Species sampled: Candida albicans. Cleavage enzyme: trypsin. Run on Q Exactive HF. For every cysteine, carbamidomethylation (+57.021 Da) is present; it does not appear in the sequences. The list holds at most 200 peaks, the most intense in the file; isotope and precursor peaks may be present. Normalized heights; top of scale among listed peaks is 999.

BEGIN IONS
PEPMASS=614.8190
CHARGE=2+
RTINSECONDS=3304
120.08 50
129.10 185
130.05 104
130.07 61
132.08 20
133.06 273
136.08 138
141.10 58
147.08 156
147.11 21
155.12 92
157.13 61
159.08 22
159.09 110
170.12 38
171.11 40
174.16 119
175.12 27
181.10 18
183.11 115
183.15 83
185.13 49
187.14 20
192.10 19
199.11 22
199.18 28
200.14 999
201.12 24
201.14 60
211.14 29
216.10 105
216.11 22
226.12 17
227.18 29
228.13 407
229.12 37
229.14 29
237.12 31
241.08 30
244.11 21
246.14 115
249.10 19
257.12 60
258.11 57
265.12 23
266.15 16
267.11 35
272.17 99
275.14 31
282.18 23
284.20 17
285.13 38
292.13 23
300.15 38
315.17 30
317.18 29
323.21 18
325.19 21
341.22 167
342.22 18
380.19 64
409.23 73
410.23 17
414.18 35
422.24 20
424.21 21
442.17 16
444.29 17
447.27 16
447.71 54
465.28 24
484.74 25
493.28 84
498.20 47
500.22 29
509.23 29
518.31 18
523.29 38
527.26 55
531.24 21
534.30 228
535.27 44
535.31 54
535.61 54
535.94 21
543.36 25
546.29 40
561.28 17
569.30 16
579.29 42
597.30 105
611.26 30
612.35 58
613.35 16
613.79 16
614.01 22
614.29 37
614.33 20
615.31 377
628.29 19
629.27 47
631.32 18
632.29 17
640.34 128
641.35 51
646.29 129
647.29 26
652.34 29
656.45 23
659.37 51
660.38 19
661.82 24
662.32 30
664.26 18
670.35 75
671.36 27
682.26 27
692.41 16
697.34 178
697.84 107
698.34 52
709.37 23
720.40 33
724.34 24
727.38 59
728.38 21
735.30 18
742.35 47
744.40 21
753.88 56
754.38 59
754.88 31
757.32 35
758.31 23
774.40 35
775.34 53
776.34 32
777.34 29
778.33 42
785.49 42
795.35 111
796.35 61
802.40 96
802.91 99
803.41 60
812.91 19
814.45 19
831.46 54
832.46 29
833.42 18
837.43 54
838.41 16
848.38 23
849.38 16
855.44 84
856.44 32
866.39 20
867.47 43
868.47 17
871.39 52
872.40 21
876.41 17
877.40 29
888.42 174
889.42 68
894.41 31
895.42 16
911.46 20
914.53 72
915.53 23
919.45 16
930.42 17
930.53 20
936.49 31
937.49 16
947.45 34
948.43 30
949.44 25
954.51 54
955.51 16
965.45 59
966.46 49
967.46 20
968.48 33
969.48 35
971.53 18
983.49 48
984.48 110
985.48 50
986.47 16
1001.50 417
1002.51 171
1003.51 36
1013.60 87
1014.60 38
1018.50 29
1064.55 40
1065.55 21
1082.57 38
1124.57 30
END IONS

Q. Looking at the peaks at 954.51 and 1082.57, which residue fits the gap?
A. Gap 128.06: glutamine (Q), residue mass 128.06.

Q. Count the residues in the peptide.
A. The peptide is 10 residues long.

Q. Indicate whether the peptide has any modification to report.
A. Nope.

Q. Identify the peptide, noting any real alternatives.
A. NILLEHFSQQ (prob. 99%)

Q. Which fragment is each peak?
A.
147.08: y1
275.14: y2
509.23: y4
646.29: y5
775.34: y6
888.42: y7
1001.50: y8
228.13: b2
341.22: b3
720.40: b6
867.47: b7
954.51: b8
1082.57: b9
130.05: y1-NH3
257.12: y2-H2O
258.11: y2-NH3
628.29: y5-H2O
629.27: y5-NH3
757.32: y6-H2O
758.31: y6-NH3
871.39: y7-NH3
983.49: y8-H2O
984.48: y8-NH3
323.21: b3-H2O
936.49: b8-H2O
1064.55: b9-H2O
200.14: a2
692.41: a6
380.19: LEH internal
414.18: EHF internal
493.28: LLEH internal
500.22: HFSQ internal
527.26: LEHF internal
120.08: immonium F
201.14: a2 isotope
229.14: b2 isotope
342.22: b3 isotope
647.29: y5 isotope
776.34: y6 isotope
777.34: y6 2nd isotope
868.47: b7 isotope
872.40: y7-NH3 isotope
889.42: y7 isotope
937.49: b8-H2O isotope
955.51: b8 isotope
985.48: y8-NH3 isotope
1002.51: y8 isotope
1003.51: y8 2nd isotope
1065.55: b9-H2O isotope